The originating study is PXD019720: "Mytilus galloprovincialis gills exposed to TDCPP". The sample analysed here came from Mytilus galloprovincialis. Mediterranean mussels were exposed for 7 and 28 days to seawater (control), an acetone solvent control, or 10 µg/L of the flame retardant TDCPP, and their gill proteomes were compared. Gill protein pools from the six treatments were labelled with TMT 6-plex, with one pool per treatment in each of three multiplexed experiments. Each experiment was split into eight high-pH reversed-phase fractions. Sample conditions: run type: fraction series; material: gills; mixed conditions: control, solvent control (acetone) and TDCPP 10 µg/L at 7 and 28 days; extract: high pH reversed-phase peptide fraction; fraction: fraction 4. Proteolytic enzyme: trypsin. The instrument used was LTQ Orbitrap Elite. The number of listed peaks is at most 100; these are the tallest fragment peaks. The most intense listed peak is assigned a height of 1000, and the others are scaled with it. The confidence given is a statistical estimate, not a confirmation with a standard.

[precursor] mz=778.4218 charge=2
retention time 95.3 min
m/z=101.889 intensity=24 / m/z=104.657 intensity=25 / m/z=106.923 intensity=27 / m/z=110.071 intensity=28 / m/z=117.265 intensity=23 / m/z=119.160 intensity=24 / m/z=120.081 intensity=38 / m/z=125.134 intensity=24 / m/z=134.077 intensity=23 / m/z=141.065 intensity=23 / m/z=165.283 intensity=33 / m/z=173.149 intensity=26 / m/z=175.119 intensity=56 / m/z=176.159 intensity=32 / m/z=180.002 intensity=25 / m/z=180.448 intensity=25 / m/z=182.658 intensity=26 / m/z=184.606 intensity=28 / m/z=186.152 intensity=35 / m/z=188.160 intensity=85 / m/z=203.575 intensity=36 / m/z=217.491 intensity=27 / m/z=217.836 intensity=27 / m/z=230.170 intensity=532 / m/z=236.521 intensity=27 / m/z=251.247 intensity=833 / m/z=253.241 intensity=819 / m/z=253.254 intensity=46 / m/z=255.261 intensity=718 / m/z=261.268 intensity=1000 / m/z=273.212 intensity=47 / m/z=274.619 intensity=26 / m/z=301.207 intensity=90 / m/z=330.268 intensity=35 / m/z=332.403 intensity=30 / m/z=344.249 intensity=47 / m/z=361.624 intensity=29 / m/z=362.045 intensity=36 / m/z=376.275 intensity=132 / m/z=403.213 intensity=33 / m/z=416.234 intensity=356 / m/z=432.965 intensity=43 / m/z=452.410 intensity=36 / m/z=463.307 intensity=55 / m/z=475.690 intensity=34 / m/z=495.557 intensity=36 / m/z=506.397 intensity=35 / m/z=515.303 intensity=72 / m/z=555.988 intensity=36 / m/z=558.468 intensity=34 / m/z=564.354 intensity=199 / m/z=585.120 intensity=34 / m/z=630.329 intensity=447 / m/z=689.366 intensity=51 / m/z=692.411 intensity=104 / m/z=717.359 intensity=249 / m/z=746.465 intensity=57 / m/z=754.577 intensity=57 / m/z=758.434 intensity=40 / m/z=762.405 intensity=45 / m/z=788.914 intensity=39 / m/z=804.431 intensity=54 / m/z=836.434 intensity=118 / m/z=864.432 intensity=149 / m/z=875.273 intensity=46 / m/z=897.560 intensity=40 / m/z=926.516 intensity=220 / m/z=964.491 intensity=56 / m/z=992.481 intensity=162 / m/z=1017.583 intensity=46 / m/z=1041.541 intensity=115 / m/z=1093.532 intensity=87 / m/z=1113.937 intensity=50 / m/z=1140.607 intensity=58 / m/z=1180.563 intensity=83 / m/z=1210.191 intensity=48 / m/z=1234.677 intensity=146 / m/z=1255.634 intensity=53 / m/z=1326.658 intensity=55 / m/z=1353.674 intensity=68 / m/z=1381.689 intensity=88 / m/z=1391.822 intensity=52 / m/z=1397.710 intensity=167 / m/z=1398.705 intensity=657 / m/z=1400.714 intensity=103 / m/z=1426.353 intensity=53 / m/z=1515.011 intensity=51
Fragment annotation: [(376.275, "y1"), (463.307, "y2"), (564.354, "y3"), (692.411, "y4"), (926.516, "y6"), (1041.541, "y7"), (1140.607, "y8"), (1255.634, "y9"), (301.207, "b1"), (416.234, "b2"), (515.303, "b3"), (630.329, "b4"), (717.359, "b5"), (864.432, "b6"), (992.481, "b7"), (1093.532, "b8"), (1180.563, "b9"), (273.212, "a1"), (689.366, "a5"), (836.434, "a6"), (964.491, "a7"), (120.081, "imm(F)"), (230.170, "intact tag")]
Call: [TMT6plex]-ADVDSFQTSK[TMT6plex]
Match probability: 99%
Precursor error: -0.3 ppm
Matched intensity: 34%
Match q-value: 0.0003
Protein's organism: Mytilus galloprovincialis
Observed mass: 1554.829 Da
Residues whose order the peaks leave open: none